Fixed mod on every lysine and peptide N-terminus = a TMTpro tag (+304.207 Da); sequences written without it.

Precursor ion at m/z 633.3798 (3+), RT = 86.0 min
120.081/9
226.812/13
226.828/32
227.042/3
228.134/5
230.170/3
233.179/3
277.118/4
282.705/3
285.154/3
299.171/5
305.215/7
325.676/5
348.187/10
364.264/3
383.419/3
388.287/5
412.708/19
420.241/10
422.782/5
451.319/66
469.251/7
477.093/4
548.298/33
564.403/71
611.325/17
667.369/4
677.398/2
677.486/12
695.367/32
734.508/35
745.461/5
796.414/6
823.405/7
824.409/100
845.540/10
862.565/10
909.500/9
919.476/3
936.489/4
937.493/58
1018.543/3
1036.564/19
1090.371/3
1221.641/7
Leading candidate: DQFELVQGILK - secure
Modified residues: only the fixed ones
Molecular formula: C75[13C]14H146N16[15N]4O24
Monoisotopic mass: 1897.1170 Da
Backbone bonds with an ion: 10 of 10
Protein match: DUF4423 domain-containing protein (Bd3720, Q6MH41)
Position in protein: 235-245
Measured neutral mass: 1897.118 Da
Order taken from the database: none
Assignments:
120.081/9 (immonium F)
226.812/13 (none)
226.828/32 (none)
227.042/3 (none)
228.134/5 (internal-VQ)
230.170/3 (none)
233.179/3 (none)
277.118/4 (internal-FE)
282.705/3 (y2²⁺)
285.154/3 (internal-VQG)
299.171/5 (internal-QGI)
305.215/7 (intact tag)
325.676/5 (none)
348.187/10 (none)
364.264/3 (none)
383.419/3 (none)
388.287/5 (none)
412.708/19 (none)
420.241/10 (b1)
422.782/5 (none)
451.319/66 (y1)
469.251/7 (none)
477.093/4 (none)
548.298/33 (b2)
564.403/71 (y2)
611.325/17 (none)
667.369/4 (a3)
677.398/2 (none)
677.486/12 (y3)
695.367/32 (b3)
734.508/35 (y4)
745.461/5 (none)
796.414/6 (a4)
823.405/7 (none)
824.409/100 (b4)
845.540/10 (y5-NH3)
862.565/10 (y5)
909.500/9 (a5)
919.476/3 (b5-H2O)
936.489/4 (none)
937.493/58 (b5)
1018.543/3 (b6-H2O)
1036.564/19 (b6)
1090.371/3 (none)
1221.641/7 (b8)

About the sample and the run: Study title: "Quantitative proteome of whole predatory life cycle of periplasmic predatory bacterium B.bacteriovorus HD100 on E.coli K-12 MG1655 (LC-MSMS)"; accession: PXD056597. Sample origin: Bdellovibrio bacteriovorus HD100. Recorded for this sample: strain: HD100 and K-12 MG1655; material: cell pellet; genotype: wild type; medium: Ca/HEPES buffer. Digestion: trypsin. Run on Orbitrap Fusion Lumos.